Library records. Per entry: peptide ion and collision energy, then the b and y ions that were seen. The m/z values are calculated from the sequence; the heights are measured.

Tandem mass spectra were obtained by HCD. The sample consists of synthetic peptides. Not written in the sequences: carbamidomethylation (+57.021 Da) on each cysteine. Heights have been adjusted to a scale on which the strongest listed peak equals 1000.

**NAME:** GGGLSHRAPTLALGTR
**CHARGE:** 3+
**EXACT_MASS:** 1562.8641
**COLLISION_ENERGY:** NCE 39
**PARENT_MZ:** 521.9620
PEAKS
> (115.0502,161) = b2
> (172.0717,157) = b3
> (175.1190,532) = y1
> (276.1666,51) = y2
> (333.1881,430) = y3
> (368.6961,86) = b8^2+
> (417.2225,58) = b9^2+
> (446.2722,376) = y4
> (467.7463,178) = b10^2+
> (517.3093,612) = y5
> (524.2883,67) = b11^2+
> (528.3196,207) = y10^2+
> (559.8069,79) = b12^2+
> (596.8491,365) = y11^2+
> (630.3933,264) = y6
> (640.3651,1000) = y12^2+
> (665.3478,108) = b7
> (695.3835,42) = b15^2+
> (696.9072,78) = y13^2+
> (725.4178,116) = y14^2+
> (731.4410,116) = y7
> (736.3849,79) = b8
> (828.4938,181) = y8
> (899.5309,118) = y9
> (934.4854,47) = b10

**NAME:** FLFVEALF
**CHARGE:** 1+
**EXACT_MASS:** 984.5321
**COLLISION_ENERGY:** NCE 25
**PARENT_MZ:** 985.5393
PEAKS
> (166.0863,16) = y1
> (261.1598,319) = b2
> (279.1703,62) = y2
> (350.2074,17) = y3
> (408.2282,614) = b3
> (479.2500,40) = y4
> (507.2966,225) = b4
> (636.3392,275) = b5
> (707.3763,1000) = b6
> (820.4603,283) = b7
> (838.4709,5) = y7

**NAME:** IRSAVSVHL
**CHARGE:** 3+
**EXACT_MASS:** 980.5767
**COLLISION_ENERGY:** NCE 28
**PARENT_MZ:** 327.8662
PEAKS
> (132.1019,72) = y1
> (179.1159,28) = b3^2+
> (214.6344,38) = b4^2+
> (228.1343,38) = y4^2+
> (269.1608,660) = y2
> (270.1924,76) = b2
> (357.2189,214) = b7^2+
> (357.2245,214) = b3
> (368.2292,73) = y3
> (428.2616,1000) = b4
> (434.7536,42) = y8^2+
> (455.2613,416) = y4
> (527.3300,58) = b5
> (554.3297,51) = y5

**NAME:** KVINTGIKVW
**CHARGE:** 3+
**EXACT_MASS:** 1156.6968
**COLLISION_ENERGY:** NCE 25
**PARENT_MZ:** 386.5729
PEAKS
> (205.0972,458) = y1
> (228.1707,243) = b2
> (273.1759,93) = y4^2+
> (278.6763,77) = b5^2+
> (301.6867,28) = y5^2+
> (304.1656,309) = y2
> (341.2547,504) = b3
> (352.2105,66) = y6^2+
> (432.2605,1000) = y3
> (455.2976,425) = b4
> (477.3108,123) = b9^2+
> (545.3446,875) = y4
> (556.3453,94) = b5
> (602.3661,604) = y5
> (613.3668,135) = b6
> (703.4138,97) = y6
> (726.4509,129) = b7
> (854.5458,29) = b8

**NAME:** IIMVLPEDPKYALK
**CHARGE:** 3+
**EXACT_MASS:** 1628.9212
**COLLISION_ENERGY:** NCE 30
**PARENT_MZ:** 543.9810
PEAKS
> (147.1128,45) = y1
> (227.1754,299) = b2
> (260.1969,16) = y2
> (331.2340,17) = y3
> (358.2159,55) = b3
> (360.2262,105) = y6^2+
> (417.7396,3) = y7^2+
> (457.2843,38) = b4
> (482.2609,12) = y8^2+
> (494.2973,26) = y4
> (530.7873,1000) = y9^2+
> (587.3293,439) = y10^2+
> (622.3923,10) = y5
> (636.8635,53) = y11^2+
> (702.3838,156) = y12^2+
> (719.4450,229) = y6
> (758.9258,25) = y13^2+
> (834.4720,60) = y7
> (963.5146,53) = y8
> (1060.5674,585) = y9
> (1173.6514,73) = y10
> (1272.7198,17) = y11

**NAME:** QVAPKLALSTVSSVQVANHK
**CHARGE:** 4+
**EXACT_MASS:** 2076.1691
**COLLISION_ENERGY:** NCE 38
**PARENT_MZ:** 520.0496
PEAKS
> (147.1128,782) = y1
> (228.1343,666) = b2
> (284.1717,632) = y2
> (299.1714,87) = b3
> (398.2146,538) = y3
> (469.2518,1000) = y4
> (485.2592,237) = y9^2+
> (568.3202,998) = y5
> (585.3173,85) = y11^2+
> (691.4061,309) = b14^2+
> (696.3787,689) = y6
> (795.4471,373) = y7
> (882.4792,328) = y8
> (969.5112,665) = y9
> (1068.5796,110) = y10

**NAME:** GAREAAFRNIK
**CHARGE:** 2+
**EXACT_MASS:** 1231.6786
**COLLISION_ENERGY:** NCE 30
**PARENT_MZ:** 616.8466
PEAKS
> (129.0659,228) = b2
> (147.1128,712) = y1
> (260.1969,349) = y2
> (285.1670,820) = b3
> (374.2398,320) = y3
> (414.2096,340) = b4
> (430.2303,869) = b8^2+
> (487.2518,790) = b9^2+
> (543.7938,1000) = b10^2+
> (703.3522,315) = b7
> (819.4835,572) = y7
> (948.5261,706) = y8

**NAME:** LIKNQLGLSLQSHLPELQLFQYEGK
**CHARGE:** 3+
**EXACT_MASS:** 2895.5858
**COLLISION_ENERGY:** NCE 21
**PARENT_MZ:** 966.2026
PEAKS
> (147.1128,51) = y1
> (204.1343,81) = y2
> (469.3133,56) = b4
> (597.3719,93) = b5
> (676.3483,138) = y11^2+
> (710.4559,184) = b6
> (716.9172,182) = b13^2+
> (773.4592,1000) = b14^2+
> (801.4197,61) = y13^2+
> (844.9358,49) = y14^2+
> (1009.0231,84) = y17^2+
> (1063.6202,85) = b19^2+
> (1065.5652,97) = y18^2+
> (1094.0758,299) = y19^2+
> (1150.6179,170) = y20^2+
> (1214.6472,70) = y21^2+
> (1271.6687,338) = y22^2+
> (1282.7155,69) = b22^2+
> (1335.7162,143) = y23^2+
> (1347.2367,101) = b23^2+
> (1351.6892,555) = y11